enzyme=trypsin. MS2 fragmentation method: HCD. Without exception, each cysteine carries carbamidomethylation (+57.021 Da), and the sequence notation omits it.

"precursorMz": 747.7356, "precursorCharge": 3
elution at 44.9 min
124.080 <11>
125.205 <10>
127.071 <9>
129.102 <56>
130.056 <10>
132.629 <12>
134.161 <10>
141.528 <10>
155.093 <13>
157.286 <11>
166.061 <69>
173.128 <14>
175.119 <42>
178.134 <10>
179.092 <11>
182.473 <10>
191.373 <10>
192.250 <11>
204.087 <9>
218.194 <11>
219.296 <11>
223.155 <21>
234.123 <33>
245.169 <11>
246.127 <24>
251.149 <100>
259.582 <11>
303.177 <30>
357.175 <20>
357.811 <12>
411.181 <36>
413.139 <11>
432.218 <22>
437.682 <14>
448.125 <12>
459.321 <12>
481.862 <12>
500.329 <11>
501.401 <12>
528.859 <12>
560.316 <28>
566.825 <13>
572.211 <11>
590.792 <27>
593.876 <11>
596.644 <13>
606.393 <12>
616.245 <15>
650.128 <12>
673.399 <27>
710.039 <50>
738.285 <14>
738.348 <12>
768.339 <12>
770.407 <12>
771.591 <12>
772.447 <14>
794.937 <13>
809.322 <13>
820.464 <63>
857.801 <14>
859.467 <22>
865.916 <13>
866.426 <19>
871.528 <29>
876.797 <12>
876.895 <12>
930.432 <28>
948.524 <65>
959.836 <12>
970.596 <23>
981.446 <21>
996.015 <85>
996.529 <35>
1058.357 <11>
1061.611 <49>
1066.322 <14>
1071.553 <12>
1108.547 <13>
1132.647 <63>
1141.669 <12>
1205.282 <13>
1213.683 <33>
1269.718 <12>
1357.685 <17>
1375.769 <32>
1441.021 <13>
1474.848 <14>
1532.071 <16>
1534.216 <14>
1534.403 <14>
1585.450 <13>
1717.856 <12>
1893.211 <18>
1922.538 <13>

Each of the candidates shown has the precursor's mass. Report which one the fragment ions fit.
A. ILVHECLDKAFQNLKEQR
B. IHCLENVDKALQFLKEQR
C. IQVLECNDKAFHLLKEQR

The answer is B. The number of matched b and y ions is 5 for A, 20 for B and 7 for C.

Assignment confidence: 99%
Peak annotations: y(1) 175.119, a(2) 223.155, b(2) 251.149, y(2) 303.177, int. LEN 357.175, b(3) 411.181, y(3) 432.218, y(4) 560.316, y(9)^2+ 566.825, b(10)^2+ 590.792, y(5) 673.399, y(17)^3+ 710.039, y(13)^2+ 794.937, y(6) 820.464, y(14)^2+ 859.467, b(7) 866.426, y(7) 948.524, b(8) 981.446, y(16)^2+ 996.015, y(8) 1061.611, y(9) 1132.647, y(11) 1375.769, y(12) 1474.848